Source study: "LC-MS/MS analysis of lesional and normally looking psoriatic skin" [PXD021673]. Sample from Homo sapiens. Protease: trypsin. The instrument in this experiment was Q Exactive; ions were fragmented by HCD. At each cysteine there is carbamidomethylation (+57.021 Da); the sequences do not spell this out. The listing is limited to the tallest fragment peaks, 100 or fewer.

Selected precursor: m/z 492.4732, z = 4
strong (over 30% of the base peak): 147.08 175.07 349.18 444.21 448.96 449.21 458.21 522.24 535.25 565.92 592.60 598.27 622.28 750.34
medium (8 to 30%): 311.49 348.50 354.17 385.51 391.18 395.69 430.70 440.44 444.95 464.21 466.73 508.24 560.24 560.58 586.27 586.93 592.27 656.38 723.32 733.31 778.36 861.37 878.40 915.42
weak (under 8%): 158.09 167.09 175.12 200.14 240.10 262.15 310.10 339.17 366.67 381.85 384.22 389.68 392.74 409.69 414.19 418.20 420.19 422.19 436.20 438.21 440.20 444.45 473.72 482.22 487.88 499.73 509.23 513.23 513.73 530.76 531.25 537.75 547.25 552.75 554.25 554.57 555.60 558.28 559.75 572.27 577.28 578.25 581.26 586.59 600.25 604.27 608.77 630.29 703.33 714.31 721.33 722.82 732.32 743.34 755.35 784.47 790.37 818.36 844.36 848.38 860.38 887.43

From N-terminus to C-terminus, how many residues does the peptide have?
A total of 19 residues.

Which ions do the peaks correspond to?
598.27 -> y17+++, 622.28 -> y6, 147.08 -> a2, 349.18 -> y3, 448.96 -> y17++++, 750.34 -> y7, 449.21 -> b13+++, 565.92 -> y16+++, 175.07 -> b2, 535.25 -> y5, 430.70 -> y8-H2O++, 464.21 -> y4, 878.40 -> y8, 733.31 -> y7-NH3, 861.37 -> y8-NH3, 175.12 -> y1, 732.32 -> y7-H2O, 608.77 -> y12++, 366.67 -> y7-H2O++, 604.27 -> y6-H2O, 158.09 -> y1-NH3, 844.36 -> b17-H2O++, 262.15 -> y2, 600.25 -> y12-NH3++, 860.38 -> y8-H2O, 848.38 -> y16++, 755.35 -> y14++

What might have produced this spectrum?
SSPGERHGSGHQQSADSSR
Certainty: high